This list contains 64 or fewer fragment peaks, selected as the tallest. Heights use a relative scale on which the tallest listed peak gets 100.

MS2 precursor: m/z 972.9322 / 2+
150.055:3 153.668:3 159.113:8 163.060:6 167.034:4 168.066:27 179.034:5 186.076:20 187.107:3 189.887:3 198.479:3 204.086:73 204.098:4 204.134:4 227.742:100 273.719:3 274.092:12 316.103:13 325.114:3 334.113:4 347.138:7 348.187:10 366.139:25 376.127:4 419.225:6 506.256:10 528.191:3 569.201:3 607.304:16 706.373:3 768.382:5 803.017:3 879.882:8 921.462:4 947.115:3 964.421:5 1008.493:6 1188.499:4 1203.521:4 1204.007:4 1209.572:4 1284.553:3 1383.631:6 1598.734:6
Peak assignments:
204.134  y2
348.187  y4
419.225  y5
506.256  y6
607.304  y7
706.373  y8
921.462  y10
1008.493  y11
1209.572  y13
1383.631  y15
1598.734  y17
879.882  y18 2+
187.107  b2
347.138  b3
159.113  a2
964.421  p-NH3 2+
376.127  int. C(cam)SQ
Plausible peptides:
  SVC(cam)SQSSSNSSQVTSAGSGK, 99%
Modified residues: carbamidomethylation on C3; Elemental formula: C73H125N25O35S; Monoisotopic mass: 1943.8491 Da; Mass error: +0.4 ppm; Matched intensity: 24%; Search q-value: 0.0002

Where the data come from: The protease here was trypsin. Fragmentation was done with HCD.